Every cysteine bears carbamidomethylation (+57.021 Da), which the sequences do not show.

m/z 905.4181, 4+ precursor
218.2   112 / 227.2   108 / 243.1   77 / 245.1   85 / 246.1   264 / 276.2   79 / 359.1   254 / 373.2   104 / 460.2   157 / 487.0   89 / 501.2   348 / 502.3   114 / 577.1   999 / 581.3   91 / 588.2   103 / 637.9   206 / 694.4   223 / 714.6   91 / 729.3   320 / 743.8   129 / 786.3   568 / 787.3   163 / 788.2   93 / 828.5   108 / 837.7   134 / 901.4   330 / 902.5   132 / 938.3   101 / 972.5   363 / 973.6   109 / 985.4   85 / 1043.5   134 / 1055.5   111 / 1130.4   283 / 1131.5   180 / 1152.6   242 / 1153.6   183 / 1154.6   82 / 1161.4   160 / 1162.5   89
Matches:
1. EAGNDEAHLMDEDFVEALEYGMPPTGGLGIGIDR (0.90)
Modifications: none; Formula: C155H236N40O56S2; Theoretical neutral mass: 3617.6290 Da; Bonds covered: 6 of 33; From protein: Lysine--tRNA ligase (lysS, P37477); Taxon: Bacillus subtilis; Order not shown by the fragments: E1-D5, E6-D13, F14-V15, E16-M22, P24-I30, G31-R34
Fragment assignments:
218.2   112 none / 227.2   108 none / 243.1   77 none / 245.1   85 none / 246.1   264 none / 276.2   79 none / 359.1   254 none / 373.2   104 none / 460.2   157 y4 / 487.0   89 b5 / 501.2   348 none / 502.3   114 none / 577.1   999 y12²⁺ / 581.3   91 none / 588.2   103 a6 / 637.9   206 none / 694.4   223 none / 714.6   91 b13²⁺ / 729.3   320 none / 743.8   129 none / 786.3   568 none / 787.3   163 none / 788.2   93 none / 828.5   108 none / 837.7   134 b15²⁺ / 901.4   330 none / 902.5   132 none / 938.3   101 none / 972.5   363 none / 973.6   109 none / 985.4   85 none / 1043.5   134 none / 1055.5   111 y11 / 1130.4   283 none / 1131.5   180 none / 1152.6   242 y12 / 1153.6   183 y12 13C / 1154.6   82 none / 1161.4   160 none / 1162.5   89 none

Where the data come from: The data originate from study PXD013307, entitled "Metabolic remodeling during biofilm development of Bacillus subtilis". Sample origin: Bacillus subtilis subsp. subtilis NCIB 3610 = ATCC 6051 = DSM 10. Sample details: strain: NCIB 3610; material: pellicle biofilm cells; time: 28 h. Proteolysis was carried out with trypsin. The experiment used HCD for fragmentation. The fragment scans are low resolution (about ±0.5 m/z).